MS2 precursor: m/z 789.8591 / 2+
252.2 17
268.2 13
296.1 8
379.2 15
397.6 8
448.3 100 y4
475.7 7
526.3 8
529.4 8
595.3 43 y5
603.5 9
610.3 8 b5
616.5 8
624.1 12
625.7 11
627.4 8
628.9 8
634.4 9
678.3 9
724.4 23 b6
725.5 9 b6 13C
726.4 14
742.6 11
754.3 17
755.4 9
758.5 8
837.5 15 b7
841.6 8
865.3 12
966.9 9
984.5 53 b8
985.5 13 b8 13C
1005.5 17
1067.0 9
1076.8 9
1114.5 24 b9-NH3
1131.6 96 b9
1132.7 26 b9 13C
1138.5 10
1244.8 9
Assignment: SC(cam)SKFNLFFPTAC(cam)
Conf.: very strong
PTMs: carbamidomethylation on C2 and carbamidomethylation on C13
Chemical formula: C71H103N17O20S2
Calculated mass: 1577.7007 Da
Precursor error: +1.9 ppm
Explained intensity: 58%
Bonds covered: 5 of 12
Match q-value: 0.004
Precursor neutral mass: 1577.704 Da
Stretches of unproven order: S1-F5, P10-C13

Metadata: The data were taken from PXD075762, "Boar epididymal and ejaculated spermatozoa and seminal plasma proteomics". Sample from Sus scrofa domesticus. Sample conditions: strain: Pietrain; material: epididymal spermatozoa; health: mature fertile; fraction: gel band 18; extract: SDS extraction, SDS-PAGE in-gel tryptic digest. The peptides come from proteins digested with trypsin. MS2 spectra: CID, acquired on LTQ Orbitrap Velos. Fragment m/z values are accurate only to about 0.5.